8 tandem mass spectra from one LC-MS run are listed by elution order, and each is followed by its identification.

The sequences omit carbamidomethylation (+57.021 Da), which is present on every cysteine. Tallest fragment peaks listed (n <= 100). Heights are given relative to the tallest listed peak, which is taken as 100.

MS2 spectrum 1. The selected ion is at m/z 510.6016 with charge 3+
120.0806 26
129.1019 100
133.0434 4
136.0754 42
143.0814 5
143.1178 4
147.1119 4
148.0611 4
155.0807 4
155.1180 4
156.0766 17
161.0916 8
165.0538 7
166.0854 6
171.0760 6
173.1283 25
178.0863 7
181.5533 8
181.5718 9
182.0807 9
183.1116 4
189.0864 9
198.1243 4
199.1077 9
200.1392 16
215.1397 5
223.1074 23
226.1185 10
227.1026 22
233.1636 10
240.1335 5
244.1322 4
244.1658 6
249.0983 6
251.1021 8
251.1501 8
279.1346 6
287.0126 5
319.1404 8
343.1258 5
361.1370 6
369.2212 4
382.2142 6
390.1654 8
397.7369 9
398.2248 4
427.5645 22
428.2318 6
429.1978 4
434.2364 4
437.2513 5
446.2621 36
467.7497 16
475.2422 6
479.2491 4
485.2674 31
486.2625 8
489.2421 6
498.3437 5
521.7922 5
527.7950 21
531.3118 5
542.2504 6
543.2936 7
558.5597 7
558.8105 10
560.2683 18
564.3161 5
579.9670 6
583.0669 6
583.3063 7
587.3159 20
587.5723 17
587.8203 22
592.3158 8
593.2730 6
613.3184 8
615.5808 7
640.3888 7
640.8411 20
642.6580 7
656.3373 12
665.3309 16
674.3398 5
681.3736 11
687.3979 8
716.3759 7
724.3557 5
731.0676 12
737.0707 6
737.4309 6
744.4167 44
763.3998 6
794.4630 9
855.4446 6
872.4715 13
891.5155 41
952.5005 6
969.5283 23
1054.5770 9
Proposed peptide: AKSTGDPQGVIRHY picked at isotope +1 (prob. 99%)
Elemental formula: C66H105N21O21
Calculated mass: 1527.7794 Da
Intensity explained: 23%
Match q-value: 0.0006
Marked peaks: y1 +Y at 182.0807 | y2 +H at 319.1404 | y3 +R at 475.2422 | y5 +VI at 687.3979 | y6 +G at 744.4167 | y7 +Q at 872.4715 | y8 +P at 969.5283 | y8++ at 485.2674 | y12++ at 665.3309 | b2 +AK at 200.1392 | b6 at 560.2683 | y7-NH3 at 855.4446 | y7-NH3++ at 428.2318 | y8-NH3 at 952.5005 | b2-NH3 at 183.1116 | STGD internal at 361.1370 | imm(Y) at 136.0754

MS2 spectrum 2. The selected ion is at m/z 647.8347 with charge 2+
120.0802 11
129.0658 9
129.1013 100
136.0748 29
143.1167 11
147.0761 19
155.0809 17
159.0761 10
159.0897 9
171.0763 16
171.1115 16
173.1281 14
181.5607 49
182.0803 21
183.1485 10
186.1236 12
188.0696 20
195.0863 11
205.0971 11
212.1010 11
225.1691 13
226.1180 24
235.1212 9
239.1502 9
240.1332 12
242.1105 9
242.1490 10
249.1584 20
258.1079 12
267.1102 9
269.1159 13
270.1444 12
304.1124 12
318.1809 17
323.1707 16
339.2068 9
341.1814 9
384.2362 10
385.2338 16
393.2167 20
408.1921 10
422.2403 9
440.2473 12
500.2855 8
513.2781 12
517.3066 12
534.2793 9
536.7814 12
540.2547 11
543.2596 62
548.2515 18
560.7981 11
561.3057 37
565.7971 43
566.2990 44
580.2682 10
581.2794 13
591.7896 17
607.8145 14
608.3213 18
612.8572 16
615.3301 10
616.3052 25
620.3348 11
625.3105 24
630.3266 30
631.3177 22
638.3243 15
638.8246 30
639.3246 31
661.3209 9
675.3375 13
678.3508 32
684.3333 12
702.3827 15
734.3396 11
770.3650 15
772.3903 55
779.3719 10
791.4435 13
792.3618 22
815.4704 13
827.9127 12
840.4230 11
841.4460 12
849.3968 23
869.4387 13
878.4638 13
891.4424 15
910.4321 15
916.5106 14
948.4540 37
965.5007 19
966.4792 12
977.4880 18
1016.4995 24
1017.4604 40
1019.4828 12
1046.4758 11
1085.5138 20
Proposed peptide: GDRSSLPGVRSY picked at isotope +1 (prob. 99%)
Elemental formula: C54H88N18O19
Calculated mass: 1292.6473 Da
Intensity explained: 19%
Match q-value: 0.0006
Marked peaks: y1 +Y at 182.0803 | y2 +S at 269.1159 | y6 at 678.3508 | y7 +L at 791.4435 | y8 +S at 878.4638 | y9 +S at 965.5007 | y10++ +R at 561.3057 | b6 at 616.3052 | b8 +PG at 770.3650 | b9 +V at 869.4387 | b10++ +R at 513.2781 | y3-NH3 at 408.1921 | y6-NH3 at 661.3209 | a9 at 841.4460 | precursor-H2O++ at 638.3243 | precursor-NH3++ at 638.8246 | imm(Y) at 136.0748 | precursor-NH3++ 13C at 639.3246

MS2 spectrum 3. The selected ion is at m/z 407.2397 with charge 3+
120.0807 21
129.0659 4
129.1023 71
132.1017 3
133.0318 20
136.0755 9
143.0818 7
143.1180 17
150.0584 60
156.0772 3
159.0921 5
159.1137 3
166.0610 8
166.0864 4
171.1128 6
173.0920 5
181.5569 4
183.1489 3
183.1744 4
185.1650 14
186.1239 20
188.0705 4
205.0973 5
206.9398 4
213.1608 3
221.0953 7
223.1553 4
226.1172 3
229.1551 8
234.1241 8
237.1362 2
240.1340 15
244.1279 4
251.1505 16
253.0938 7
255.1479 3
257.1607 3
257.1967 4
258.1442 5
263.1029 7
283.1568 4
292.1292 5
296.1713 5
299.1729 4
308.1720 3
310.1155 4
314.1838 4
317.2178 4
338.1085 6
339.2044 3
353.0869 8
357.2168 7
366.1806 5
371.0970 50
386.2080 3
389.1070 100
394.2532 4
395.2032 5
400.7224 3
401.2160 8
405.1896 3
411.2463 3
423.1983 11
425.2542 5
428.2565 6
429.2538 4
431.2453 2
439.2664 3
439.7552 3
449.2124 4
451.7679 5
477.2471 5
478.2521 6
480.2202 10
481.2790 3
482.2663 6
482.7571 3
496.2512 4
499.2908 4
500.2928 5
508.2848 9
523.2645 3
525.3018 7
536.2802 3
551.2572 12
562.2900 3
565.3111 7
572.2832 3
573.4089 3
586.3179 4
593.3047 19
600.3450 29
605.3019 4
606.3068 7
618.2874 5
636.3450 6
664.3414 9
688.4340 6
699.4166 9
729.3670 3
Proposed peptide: AVFDVDKKKGL (prob. 90%)
Elemental formula: C56H94N14O16
Calculated mass: 1218.6972 Da
Intensity explained: 9%
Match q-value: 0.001
Marked peaks: y1 +L at 132.1017 | y3 +KG at 317.2178 | y3++ at 159.1137 | y5 +KK at 573.4089 | y6 +D at 688.4340 | y7++ +V at 394.2532 | y8++ +D at 451.7679 | y9++ +F at 525.3018 | b2 +AV at 171.1128 | a2 at 143.1180 | imm(F) at 120.0807

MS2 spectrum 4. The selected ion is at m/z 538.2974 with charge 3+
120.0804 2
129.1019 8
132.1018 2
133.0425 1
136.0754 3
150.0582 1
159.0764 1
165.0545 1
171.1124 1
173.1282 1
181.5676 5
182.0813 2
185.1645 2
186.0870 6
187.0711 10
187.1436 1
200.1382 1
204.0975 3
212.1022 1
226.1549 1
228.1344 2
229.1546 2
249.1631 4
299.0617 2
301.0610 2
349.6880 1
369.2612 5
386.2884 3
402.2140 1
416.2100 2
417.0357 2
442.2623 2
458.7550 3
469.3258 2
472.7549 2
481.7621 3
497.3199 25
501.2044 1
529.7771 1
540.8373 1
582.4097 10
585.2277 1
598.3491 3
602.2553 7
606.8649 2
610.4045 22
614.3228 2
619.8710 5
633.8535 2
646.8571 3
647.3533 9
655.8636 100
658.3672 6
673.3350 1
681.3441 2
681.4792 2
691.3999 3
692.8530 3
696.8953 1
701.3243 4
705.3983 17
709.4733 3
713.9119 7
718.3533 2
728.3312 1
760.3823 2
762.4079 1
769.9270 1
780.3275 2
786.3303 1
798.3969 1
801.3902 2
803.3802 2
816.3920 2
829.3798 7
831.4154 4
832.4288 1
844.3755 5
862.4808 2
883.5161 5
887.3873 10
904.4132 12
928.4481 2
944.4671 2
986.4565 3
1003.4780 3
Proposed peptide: RVLQIVTNRDDVQG (prob. 99%)
Elemental formula: C67H117N23O23
Calculated mass: 1611.8693 Da
Intensity explained: 64%
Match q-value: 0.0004
Marked peaks: y2 +QG at 204.0975 | y8 at 904.4132 | y9 +V at 1003.4780 | b3 +RVL at 369.2612 | b4 +Q at 497.3199 | b4++ at 249.1631 | b5 +I at 610.4045 | b6 +V at 709.4733 | b9++ +TNR at 540.8373 | b10++ +D at 598.3491 | b11++ +D at 655.8636 | b12++ +V at 705.3983 | y2-H2O at 186.0870 | y2-NH3 at 187.0711 | y8-NH3 at 887.3873 | y9-NH3 at 986.4565 | b2-NH3++ at 120.0804 | b11-H2O++ at 646.8571 | b11-NH3++ at 647.3533 | a4 at 469.3258 | a5 at 582.4097 | a6 at 681.4792 | VQ-CO internal at 200.1382 | VQ internal at 228.1344 | NRDD internal at 501.2044

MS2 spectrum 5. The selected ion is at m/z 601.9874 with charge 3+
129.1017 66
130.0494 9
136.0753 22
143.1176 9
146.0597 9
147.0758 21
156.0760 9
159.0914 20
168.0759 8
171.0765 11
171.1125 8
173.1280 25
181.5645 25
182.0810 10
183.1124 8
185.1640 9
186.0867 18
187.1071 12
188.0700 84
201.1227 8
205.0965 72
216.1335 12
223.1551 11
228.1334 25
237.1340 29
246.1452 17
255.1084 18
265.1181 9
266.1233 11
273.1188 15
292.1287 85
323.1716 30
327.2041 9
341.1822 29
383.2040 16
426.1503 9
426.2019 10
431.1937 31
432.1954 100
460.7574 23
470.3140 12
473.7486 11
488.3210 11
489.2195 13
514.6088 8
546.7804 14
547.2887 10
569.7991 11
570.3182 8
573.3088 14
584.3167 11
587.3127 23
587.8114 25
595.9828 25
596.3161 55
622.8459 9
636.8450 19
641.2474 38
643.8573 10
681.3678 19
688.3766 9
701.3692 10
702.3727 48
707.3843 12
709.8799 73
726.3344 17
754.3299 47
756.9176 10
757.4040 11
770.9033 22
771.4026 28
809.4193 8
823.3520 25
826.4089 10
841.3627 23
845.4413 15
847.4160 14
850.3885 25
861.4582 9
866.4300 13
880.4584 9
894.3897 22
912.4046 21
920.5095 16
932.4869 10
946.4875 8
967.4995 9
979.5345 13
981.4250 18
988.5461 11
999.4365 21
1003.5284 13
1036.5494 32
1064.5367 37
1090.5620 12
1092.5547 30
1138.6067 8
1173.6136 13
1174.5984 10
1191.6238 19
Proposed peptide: QGSIGGIVGDGRPVQHVQ (prob. 99%)
Elemental formula: C76H126N26O25
Calculated mass: 1802.9387 Da
Intensity explained: 32%
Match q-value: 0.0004
Marked peaks: y1 +Q at 147.0758 | y2 +V at 246.1452 | y3 +H at 383.2040 | y6 +PVQ at 707.3843 | y8 +GR at 920.5095 | y8++ at 460.7574 | y10 +GD at 1092.5547 | y10++ at 546.7804 | y11 +V at 1191.6238 | y11++ at 596.3161 | y13++ +GI at 681.3678 | y14++ +G at 709.8799 | b2 +QG at 186.0867 | b3 +S at 273.1188 | y1-NH3 at 130.0494 | y2-H2O at 228.1334 | y11-H2O at 1173.6136 | y11-NH3 at 1174.5984 | y11-H2O++ at 587.3127 | y12-H2O++ at 643.8573 | y14-NH3++ at 701.3692 | b2-H2O at 168.0759 | b3-H2O at 255.1084 | b5-NH3 at 426.2019 | b10-H2O at 866.4300 | b15-H2O++ at 702.3727 | b16-H2O++ at 770.9033 | b16-NH3++ at 771.4026 | precursor-H2O+++ at 595.9828 | GGIV internal at 327.2041 | y11-H2O++ 13C at 587.8114

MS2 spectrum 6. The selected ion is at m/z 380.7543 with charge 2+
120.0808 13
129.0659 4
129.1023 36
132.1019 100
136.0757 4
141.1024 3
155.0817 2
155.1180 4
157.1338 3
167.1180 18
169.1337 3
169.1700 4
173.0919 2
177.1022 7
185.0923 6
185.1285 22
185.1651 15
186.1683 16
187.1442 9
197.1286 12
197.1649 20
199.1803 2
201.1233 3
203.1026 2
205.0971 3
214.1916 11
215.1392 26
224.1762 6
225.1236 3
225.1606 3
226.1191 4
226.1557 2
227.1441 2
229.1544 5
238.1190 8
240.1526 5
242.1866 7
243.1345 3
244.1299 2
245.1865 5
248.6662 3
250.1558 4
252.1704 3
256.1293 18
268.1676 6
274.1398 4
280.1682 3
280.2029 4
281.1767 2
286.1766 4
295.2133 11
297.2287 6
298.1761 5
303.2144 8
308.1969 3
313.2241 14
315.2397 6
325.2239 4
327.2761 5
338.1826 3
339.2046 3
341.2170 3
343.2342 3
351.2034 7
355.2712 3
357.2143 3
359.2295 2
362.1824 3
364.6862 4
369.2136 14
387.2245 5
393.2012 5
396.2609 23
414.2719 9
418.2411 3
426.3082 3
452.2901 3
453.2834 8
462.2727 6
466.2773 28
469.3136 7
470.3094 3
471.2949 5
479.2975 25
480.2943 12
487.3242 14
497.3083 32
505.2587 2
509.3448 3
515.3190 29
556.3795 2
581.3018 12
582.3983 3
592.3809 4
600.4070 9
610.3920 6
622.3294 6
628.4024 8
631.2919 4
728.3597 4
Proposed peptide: KLATTIL picked at isotope +1 (prob. 99%)
Elemental formula: C35H66N8O10
Calculated mass: 758.4902 Da
Intensity explained: 38%
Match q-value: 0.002
Marked peaks: y1 +L at 132.1019 | y2 +I at 245.1865 | b2 +KL at 242.1866 | b3 +A at 313.2241 | b4 +T at 414.2719 | b5 +T at 515.3190 | b6 +I at 628.4024 | b2-H2O at 224.1762 | b2-NH3 at 225.1606 | b3-H2O at 295.2133 | b4-H2O at 396.2609 | b5-H2O at 497.3083 | b6-H2O at 610.3920 | a2 at 214.1916 | a5 at 487.3242 | a6 at 600.4070 | ATT-H2O internal at 256.1293 | LAT-H2O internal at 268.1676 | ATT internal at 274.1398 | LAT internal at 286.1766 | LATT internal at 387.2245

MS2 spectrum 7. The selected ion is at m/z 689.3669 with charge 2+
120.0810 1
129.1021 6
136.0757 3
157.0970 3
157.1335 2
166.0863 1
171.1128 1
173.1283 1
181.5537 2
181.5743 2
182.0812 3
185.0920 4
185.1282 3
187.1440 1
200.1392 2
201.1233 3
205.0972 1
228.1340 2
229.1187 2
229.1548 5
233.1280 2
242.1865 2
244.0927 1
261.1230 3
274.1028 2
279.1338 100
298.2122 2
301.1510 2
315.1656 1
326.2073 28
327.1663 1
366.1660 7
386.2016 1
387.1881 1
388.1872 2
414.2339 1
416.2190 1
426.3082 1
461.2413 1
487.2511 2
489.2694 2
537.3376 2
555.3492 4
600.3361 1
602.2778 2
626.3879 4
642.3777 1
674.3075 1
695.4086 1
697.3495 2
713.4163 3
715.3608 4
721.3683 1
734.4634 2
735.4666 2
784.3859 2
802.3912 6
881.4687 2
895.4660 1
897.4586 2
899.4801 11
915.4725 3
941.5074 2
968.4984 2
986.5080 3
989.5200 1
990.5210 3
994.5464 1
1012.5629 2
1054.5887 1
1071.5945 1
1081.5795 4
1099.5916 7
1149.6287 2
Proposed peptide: LAIKEASADLSPY (prob. 99%)
Elemental formula: C62H100N14O21
Calculated mass: 1376.7187 Da
Intensity explained: 62%
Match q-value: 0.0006
Marked peaks: y1 +Y at 182.0812 | y2 +P at 279.1338 | y3 +S at 366.1660 | b2 +LA at 185.1282 | b3 +I at 298.2122 | b4 +K at 426.3082 | b5 +E at 555.3492 | b6 +A at 626.3879 | b7 +S at 713.4163 | b9 +AD at 899.4801 | b10 +L at 1012.5629 | b11 +S at 1099.5916 | y2-H2O at 261.1230 | y4-H2O at 461.2413 | b5-H2O at 537.3376 | b7-H2O at 695.4086 | b9-H2O at 881.4687 | b10-H2O at 994.5464 | b11-H2O at 1081.5795 | a2 at 157.1335 | SP-CO internal at 157.0970 | LS-CO internal at 173.1283 | SP internal at 185.0920 | LS internal at 201.1233 | DL internal at 229.1187 | IK internal at 242.1865 | SAD internal at 274.1028 | SADL internal at 387.1881 | imm(Y) at 136.0757

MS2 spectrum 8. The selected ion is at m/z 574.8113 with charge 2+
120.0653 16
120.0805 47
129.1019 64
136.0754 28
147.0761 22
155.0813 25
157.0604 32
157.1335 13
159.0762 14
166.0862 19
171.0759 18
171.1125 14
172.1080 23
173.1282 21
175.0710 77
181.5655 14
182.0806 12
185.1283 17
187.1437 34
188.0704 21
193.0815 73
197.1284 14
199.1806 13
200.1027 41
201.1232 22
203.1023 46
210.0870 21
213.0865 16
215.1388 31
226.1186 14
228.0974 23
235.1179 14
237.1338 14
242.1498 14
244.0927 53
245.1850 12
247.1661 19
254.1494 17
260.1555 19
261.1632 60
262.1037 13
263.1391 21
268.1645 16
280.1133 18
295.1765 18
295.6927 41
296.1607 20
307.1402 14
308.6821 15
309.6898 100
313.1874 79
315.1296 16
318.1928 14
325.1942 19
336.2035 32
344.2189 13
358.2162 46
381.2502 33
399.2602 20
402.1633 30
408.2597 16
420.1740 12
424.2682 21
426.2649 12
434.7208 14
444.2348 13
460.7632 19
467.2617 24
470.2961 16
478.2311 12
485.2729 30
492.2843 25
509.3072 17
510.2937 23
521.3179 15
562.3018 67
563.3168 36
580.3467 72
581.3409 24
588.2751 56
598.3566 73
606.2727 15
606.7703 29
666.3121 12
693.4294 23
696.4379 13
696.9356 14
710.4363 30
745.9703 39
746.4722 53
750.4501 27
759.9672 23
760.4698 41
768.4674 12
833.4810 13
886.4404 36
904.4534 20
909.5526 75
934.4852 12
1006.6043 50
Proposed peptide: QALITALGTSSS (prob. 99%)
Elemental formula: C48H85N13O19
Calculated mass: 1147.6085 Da
Intensity explained: 25%
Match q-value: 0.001
Marked peaks: y2 +SS at 193.0815 | y3 +S at 280.1133 | b2 +QA at 200.1027 | b3 +L at 313.1874 | b4 +I at 426.2649 | b6 +TA at 598.3566 | b8 +LG at 768.4674 | y2-H2O at 175.0710 | y3-H2O at 262.1037 | y5-H2O at 420.1740 | b3-H2O at 295.1765 | b3-NH3 at 296.1607 | b4-H2O at 408.2597 | b5-H2O at 509.3072 | b5-NH3 at 510.2937 | b6-H2O at 580.3467 | b7-H2O at 693.4294 | b8-H2O at 750.4501 | a2 at 172.1080 | ALG internal at 242.1498 | ALIT internal at 399.2602

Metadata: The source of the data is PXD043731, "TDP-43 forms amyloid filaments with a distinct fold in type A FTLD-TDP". Sample organism: Homo sapiens. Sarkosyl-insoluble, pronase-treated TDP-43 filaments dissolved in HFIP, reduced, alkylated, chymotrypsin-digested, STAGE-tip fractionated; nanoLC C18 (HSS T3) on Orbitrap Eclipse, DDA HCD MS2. The digestion used chymotrypsin. These are HCD spectra acquired on Orbitrap Eclipse.